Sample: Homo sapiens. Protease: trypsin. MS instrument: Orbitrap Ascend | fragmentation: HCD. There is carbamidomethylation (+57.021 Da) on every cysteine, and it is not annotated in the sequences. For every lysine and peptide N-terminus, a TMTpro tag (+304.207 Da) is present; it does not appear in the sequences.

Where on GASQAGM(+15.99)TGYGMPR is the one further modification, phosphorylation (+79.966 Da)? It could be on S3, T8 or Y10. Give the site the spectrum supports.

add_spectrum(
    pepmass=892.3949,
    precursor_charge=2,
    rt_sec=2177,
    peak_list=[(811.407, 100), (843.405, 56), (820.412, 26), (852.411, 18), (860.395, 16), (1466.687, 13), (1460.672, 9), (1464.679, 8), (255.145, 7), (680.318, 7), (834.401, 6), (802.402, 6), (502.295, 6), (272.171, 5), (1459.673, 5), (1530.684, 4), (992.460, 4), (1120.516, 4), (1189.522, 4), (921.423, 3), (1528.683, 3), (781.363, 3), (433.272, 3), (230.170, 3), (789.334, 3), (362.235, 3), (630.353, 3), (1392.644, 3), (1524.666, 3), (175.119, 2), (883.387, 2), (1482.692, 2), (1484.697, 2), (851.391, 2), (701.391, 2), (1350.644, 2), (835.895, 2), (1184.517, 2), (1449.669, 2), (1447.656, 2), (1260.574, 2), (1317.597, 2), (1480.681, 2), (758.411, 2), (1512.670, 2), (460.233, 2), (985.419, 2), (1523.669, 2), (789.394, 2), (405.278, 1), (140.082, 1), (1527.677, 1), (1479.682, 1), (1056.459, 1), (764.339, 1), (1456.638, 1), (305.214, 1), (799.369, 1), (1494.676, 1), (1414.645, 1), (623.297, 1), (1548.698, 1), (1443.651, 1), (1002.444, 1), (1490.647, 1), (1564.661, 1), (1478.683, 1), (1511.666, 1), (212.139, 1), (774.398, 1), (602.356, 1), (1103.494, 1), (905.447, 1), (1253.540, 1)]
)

The position is S3, as in GAS(+79.97)QAGM(+15.99)TGYGMPR. y(7) at 781.363, y(9) at 985.419 and y(11) at 1184.517 can be explained by S3 but not by T8. Take y(6) at 680.318, y(7) at 781.363 and y(11) at 1184.517: this evidence fits S3 and not Y10.

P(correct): 99%
Annotation:
175.12  y(1)
255.15  y(2)-NH3
272.17  y(2)
305.21  intact tag
362.24  b(1)
405.28  a(2)
433.27  b(2)
460.23  y(4)
502.30  b(3)-H3PO4
623.30  y(5)
630.35  b(4)-H3PO4
680.32  y(6)
701.39  b(5)-H3PO4
758.41  b(6)-H3PO4
764.34  y(7)-NH3
781.36  y(7)
799.37  b(5)
843.41  prec-H3PO4++
860.40  prec-CH4SO++
883.39  prec-H2O++
905.45  b(7)-H3PO4
921.42  y(9)-CH4SO
985.42  y(9)
992.46  y(10)-CH4SO
1056.46  y(10)
1120.52  y(11)-CH4SO
1184.52  y(11)
1253.54  y(12)-H3PO4
1414.65  b(12)-H3PO4